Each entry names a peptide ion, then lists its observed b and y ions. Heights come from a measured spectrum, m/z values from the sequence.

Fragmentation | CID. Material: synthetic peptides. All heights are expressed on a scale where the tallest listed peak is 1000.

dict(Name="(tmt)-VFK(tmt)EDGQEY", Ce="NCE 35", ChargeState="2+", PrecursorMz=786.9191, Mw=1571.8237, Mz=[329.239, 476.307, 481.807, 539.321, 567.832, 622.803, 631.861, 696.382, 833.565, 962.608, 1077.635, 1097.531, 1244.600], intensity=[40, 20, 80, 1000, 40, 10, 200, 330, 10, 10, 30, 30, 80], annotation=["b1", "b2", "b4++", "b5++", "b6++", "y8++", "b7++", "b8++", "b3", "b4", "b5", "y7", "y8"])

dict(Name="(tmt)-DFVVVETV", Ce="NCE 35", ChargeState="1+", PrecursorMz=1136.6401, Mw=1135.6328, Mz=[345.197, 492.266, 591.334, 690.402, 789.471, 918.513, 1019.561], intensity=[60, 190, 500, 820, 780, 1000, 570], annotation=["b1", "b2", "b3", "b4", "b5", "b6", "b7"])

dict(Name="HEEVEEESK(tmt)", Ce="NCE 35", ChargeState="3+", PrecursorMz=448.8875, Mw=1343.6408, Mz=[188.642, 232.158, 248.114, 267.109, 296.679, 312.635, 361.200, 376.276, 377.156, 396.151, 425.721, 441.677, 463.308, 475.256, 485.193, 495.220, 539.777, 592.350, 624.262, 721.393, 753.305, 882.348], intensity=[30, 150, 100, 10, 200, 150, 170, 790, 510, 90, 130, 370, 1000, 20, 950, 290, 30, 160, 630, 20, 360, 100], annotation=["y1++", "y2++", "b4++", "b2", "y3++", "b5++", "y4++", "y1", "b6++", "b3", "y5++", "b7++", "y2", "y6++", "b8++", "b4", "y7++", "y3", "b5", "y4", "b6", "b7"])

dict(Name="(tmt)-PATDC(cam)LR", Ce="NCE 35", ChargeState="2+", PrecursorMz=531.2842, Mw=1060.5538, Mz=[175.119, 288.203, 368.176, 398.260, 448.234, 499.308, 563.261, 614.335, 664.308, 735.345, 774.365, 887.449], intensity=[110, 30, 10, 90, 860, 340, 40, 1000, 70, 60, 200, 180], annotation=["y1", "y2", "y6++", "b2", "y3", "b3", "y4", "b4", "y5", "y6", "b5", "b6"])